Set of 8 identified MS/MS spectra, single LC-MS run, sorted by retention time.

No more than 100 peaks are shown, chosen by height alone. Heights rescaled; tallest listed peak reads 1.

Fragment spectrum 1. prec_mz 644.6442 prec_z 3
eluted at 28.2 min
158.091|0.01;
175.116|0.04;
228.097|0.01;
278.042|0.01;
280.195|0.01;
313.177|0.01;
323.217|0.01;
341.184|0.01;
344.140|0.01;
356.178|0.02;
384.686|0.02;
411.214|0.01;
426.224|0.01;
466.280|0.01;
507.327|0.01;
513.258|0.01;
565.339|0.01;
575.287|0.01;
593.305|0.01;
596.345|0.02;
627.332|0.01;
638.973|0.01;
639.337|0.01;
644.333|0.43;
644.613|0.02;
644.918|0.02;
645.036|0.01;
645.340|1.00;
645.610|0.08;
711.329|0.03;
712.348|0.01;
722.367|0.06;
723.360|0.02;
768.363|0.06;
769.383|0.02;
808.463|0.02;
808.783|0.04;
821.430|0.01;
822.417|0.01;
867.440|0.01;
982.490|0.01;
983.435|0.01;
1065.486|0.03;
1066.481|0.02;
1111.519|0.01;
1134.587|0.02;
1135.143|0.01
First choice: (tmtpro)-SNSEVEDVGPTSHNR, 0.99
Mass error: -10.2 ppm
Order not fixed by the main ion series: S1-E4, E6-D7, P10-T11, H13-N14
Fragment ions: y1+ (175.116), y3+ (426.224), y4+ (513.258), y6++ (356.178), y7+ (768.363), y7++ (384.686), y8+ (867.440), y10+ (1111.519), b4+ (722.367), b5+ (821.430), b7+ (1065.486), y1-NH3+ (158.091), precursor-NH3+++ (638.973), b7+ isotope (1066.481)

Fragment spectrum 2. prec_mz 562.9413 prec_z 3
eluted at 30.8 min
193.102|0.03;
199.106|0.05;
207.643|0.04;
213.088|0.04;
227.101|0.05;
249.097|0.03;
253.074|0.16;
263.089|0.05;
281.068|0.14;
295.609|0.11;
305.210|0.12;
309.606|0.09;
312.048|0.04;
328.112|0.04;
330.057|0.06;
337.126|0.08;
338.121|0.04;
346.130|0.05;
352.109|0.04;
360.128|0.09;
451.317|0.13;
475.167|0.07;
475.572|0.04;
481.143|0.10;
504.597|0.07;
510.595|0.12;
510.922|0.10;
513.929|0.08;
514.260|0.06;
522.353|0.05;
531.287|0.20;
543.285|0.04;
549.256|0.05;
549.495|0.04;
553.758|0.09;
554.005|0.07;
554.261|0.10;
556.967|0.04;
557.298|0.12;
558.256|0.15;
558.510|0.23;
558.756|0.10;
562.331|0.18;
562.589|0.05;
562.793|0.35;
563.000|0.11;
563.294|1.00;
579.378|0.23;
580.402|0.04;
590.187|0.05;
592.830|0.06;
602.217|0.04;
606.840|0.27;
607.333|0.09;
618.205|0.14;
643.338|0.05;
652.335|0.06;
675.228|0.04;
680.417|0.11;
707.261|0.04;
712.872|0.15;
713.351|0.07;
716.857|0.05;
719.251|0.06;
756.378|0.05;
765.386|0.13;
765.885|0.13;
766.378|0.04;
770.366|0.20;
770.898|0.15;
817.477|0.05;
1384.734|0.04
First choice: (tmtpro)-HSEGLREVPDDE, 0.90
Mass error: -9.5 ppm
Order not fixed by the main ion series: H1-E7, P9-D10, D11-E12
Fragment ions: y2+ (263.089), y4+ (475.167), b7++ (557.298), b8++ (606.840), b10++ (712.872)

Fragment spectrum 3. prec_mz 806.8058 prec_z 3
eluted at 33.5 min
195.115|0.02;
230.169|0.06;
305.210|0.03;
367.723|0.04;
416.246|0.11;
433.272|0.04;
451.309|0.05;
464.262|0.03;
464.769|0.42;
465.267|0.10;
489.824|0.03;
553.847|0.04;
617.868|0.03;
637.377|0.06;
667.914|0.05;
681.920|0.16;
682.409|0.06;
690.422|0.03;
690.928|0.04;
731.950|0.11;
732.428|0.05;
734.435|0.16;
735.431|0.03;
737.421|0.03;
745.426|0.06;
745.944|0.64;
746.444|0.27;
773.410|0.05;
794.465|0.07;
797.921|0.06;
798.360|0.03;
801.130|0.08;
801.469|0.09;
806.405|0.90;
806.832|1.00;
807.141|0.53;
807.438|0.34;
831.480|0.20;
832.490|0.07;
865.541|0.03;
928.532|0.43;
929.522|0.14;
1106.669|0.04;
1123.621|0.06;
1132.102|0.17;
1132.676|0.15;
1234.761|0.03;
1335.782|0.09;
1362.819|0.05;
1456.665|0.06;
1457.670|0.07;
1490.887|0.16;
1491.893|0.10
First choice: (tmtpro)-QK(tmtpro)IQQQQPPPGEK(tmtpro), 0.99
Mass error: -10.6 ppm
Order not fixed by the main ion series: K2-I3, G11-E12
Fragment ions: y1+ (451.309), y3+ (637.377), y4+ (734.435), y4++ (367.723), y5+ (831.480), y5++ (416.246), y6+ (928.532), y6++ (464.769), b1+ (433.272), b3++ (489.824), b4++ (553.847), b5+ (1234.761), b6+ (1362.819), b6++ (681.920), b7+ (1490.887), b7++ (745.944), b8++ (794.465), b7-NH3++ (737.421), precursor-NH3+++ (801.130), intact tag (305.210), y6++ isotope (465.267), b7++ isotope (746.444), precursor-NH3+++ isotope (801.469), y5+ isotope (832.490), b7+ isotope (1491.893)

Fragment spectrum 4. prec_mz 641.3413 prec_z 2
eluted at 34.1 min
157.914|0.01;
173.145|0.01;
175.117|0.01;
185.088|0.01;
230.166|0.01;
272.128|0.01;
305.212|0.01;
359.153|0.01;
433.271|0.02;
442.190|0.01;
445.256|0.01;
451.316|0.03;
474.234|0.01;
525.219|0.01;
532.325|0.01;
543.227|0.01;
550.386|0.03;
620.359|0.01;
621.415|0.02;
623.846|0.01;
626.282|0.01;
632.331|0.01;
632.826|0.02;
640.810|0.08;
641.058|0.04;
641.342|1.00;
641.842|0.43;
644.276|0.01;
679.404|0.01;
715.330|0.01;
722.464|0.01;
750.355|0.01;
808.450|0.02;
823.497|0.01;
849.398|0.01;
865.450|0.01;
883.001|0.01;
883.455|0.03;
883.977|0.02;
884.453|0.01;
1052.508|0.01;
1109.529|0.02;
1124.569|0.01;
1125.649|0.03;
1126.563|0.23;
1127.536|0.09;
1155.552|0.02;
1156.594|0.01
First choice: (tmtpro)-QVFEGQNR, 0.90
Mass error: -9.2 ppm
Order not fixed by the main ion series: G5-N7
Fragment ions: y1+ (175.117), y4+ (474.234), y6+ (750.355), b1+ (433.271), b3+ (679.404), b4+ (808.450), y2-NH3+ (272.128), precursor-H2O++ (632.331), precursor-NH3++ (632.826), precursor++ (641.342), intact tag (305.212), precursor++ isotope (641.842)

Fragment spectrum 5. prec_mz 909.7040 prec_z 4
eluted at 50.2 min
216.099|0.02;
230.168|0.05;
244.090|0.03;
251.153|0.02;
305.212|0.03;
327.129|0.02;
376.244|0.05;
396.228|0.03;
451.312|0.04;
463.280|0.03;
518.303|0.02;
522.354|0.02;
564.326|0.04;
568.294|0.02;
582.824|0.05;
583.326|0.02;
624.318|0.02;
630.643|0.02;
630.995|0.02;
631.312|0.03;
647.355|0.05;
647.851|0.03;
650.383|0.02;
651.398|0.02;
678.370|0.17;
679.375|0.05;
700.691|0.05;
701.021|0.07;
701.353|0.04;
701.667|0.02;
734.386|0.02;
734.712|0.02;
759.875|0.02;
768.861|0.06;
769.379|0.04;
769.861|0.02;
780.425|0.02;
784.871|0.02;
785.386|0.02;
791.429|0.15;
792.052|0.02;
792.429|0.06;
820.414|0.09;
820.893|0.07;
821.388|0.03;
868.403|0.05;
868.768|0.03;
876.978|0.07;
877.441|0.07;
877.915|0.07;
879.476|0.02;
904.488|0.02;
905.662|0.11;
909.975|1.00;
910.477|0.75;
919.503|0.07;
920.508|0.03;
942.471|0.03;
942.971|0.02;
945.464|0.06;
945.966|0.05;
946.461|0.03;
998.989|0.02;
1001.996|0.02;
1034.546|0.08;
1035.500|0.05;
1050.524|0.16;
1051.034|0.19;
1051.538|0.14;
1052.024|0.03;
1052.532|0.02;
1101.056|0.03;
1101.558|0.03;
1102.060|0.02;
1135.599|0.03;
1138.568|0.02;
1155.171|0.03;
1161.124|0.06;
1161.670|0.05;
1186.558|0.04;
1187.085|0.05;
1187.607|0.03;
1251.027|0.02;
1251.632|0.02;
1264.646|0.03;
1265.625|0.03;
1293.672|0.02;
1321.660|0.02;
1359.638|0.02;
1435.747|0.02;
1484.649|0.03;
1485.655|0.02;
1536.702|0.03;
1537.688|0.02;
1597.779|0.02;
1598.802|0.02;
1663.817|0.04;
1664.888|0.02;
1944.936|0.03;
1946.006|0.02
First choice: (tmtpro)-ASTNIQDTEGNTPLHLAC(cam)DEERVEEAK(tmtpro), 0.99
Mass error: -4.4 ppm
Order not fixed by the main ion series: I5-Q6, C18-D19, R22-V23
Fragment ions: y1+ (451.312), y2+ (522.354), y3+ (651.398), y4+ (780.425), y6++ (518.303), y7++ (582.824), y8+ (1293.672), y8++ (647.355), y10++ (784.871), y11++ (820.414), y13++ (945.464), y13+++ (630.643), y14++ (1001.996), y15++ (1050.524), y15+++ (700.691), y16++ (1101.056), y16+++ (734.386), b1+ (376.244), b2+ (463.280), b3+ (564.326), b4+ (678.370), b6+ (919.503), b7+ (1034.546), b8+ (1135.599), b9+ (1264.646), b10+ (1321.660), b15++ (942.471), intact tag (305.212), y7++ isotope (583.326), y8++ isotope (647.851), b4+ isotope (679.375), y15+++ isotope (701.021), y15+++ 2nd isotope (701.353), b6+ isotope (920.508), b15++ isotope (942.971), y13++ isotope (945.966), y13++ 2nd isotope (946.461), y15++ isotope (1051.034), y15++ 2nd isotope (1051.538), y16++ isotope (1101.558), y16++ 2nd isotope (1102.060)

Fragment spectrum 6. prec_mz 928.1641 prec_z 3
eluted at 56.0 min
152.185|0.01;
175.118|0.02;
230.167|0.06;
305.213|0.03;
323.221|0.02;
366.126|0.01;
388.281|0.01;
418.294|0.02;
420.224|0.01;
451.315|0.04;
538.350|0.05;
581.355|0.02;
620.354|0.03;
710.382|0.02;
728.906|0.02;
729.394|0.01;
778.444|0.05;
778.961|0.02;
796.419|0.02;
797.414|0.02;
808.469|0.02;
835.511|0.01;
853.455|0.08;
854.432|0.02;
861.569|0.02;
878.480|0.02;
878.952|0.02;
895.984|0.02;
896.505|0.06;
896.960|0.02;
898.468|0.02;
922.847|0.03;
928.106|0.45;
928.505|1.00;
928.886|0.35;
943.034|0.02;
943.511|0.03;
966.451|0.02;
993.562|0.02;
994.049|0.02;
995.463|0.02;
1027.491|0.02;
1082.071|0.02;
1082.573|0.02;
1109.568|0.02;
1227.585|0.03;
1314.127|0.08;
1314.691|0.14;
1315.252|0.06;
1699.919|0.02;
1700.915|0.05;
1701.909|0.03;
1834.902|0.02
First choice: (tmtpro)-SLDFK(tmtpro)EQVAEETSGDSK(tmtpro), 0.90
Mass error: -5.4 ppm
Order not fixed by the main ion series: S1-D3, F4-Q7, A9-E10, G14-D15
Fragment ions: y1+ (451.315), y2+ (538.350), y4+ (710.382), y5+ (797.414), y6+ (898.468), y7+ (1027.491), y9+ (1227.585), y14++ (1082.071), b3+ (620.354), b7++ (728.906), b8++ (778.444), b10++ (878.480), intact tag (305.213), y14++ isotope (1082.573)

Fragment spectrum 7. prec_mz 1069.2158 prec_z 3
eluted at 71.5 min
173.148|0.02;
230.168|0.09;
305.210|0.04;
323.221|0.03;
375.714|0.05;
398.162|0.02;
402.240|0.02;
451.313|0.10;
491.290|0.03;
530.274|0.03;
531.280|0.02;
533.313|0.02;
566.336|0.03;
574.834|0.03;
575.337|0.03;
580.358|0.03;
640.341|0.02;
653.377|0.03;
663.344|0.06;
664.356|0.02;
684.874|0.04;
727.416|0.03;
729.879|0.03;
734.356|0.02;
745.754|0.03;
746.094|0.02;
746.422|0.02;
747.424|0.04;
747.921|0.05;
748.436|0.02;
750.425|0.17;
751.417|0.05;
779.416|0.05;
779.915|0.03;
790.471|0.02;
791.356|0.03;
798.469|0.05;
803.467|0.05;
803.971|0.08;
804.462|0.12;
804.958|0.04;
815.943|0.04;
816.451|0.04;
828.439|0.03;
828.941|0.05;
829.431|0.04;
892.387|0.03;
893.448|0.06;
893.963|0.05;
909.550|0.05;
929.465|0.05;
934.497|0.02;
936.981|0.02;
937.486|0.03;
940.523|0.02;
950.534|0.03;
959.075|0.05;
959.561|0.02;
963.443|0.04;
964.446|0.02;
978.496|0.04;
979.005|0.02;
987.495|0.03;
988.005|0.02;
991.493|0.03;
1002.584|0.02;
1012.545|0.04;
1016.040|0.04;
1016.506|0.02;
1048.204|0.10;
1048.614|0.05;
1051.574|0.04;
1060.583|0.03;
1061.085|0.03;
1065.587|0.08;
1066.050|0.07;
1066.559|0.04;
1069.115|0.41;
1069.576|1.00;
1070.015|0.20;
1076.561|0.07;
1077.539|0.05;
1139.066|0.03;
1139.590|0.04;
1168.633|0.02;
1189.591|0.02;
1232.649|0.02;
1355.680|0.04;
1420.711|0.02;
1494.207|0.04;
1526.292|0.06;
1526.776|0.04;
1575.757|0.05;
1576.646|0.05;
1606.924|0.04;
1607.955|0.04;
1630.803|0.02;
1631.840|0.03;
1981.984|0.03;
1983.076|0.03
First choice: (tmtpro)-AIHTAPVATMAFDPTSTLLATGGC(cam)DGAVR, 0.90
Mass error: +0.7 ppm
Order not fixed by the main ion series: A1-A5, P6-A8, T9-A11, F12-D13, P14-T17, G22-D25, G26-R29
Fragment ions: y4+ (402.240), y8+ (791.356), y9+ (892.387), y10+ (963.443), y12+ (1189.591), y16+ (1575.757), b5+ (798.469), b8++ (533.313), b11++ (684.874), b13++ (815.943), b9-H2O++ (574.834), intact tag (305.210), b9-H2O++ isotope (575.337), b13++ isotope (816.451), y10+ isotope (964.446)

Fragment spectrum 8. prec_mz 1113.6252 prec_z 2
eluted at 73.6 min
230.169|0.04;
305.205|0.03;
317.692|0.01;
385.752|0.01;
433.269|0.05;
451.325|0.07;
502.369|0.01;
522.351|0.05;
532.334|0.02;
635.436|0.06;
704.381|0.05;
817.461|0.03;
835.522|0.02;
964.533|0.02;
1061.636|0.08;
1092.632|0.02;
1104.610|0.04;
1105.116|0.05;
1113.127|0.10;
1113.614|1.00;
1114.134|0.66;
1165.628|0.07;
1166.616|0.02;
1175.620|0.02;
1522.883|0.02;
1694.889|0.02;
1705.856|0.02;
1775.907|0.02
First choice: (tmtpro)-QVGDIFSNPETVLAK(tmtpro), 0.99
Mass error: -8.7 ppm
Order not fixed by the main ion series: G3-D4, S7-N8, P9-V12
Fragment ions: y1+ (451.325), y2+ (522.351), y3+ (635.436), y7+ (1061.636), y11+ (1522.883), y13+ (1694.889), b1+ (433.269), b2+ (532.334), b4+ (704.381), b5+ (817.461), b6+ (964.533), b8+ (1165.628), b14+ (1775.907), precursor-H2O++ (1104.610), precursor-H2O++ isotope (1105.116)

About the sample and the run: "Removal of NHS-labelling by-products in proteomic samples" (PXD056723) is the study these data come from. The study's record names Homo sapiens and Bos taurus. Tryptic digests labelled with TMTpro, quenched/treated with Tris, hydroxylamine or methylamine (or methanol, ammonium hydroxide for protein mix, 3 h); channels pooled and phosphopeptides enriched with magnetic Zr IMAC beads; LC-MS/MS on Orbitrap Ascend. Proteins were cut into peptides with trypsin. Instrument: Orbitrap Ascend (fragmentation by HCD).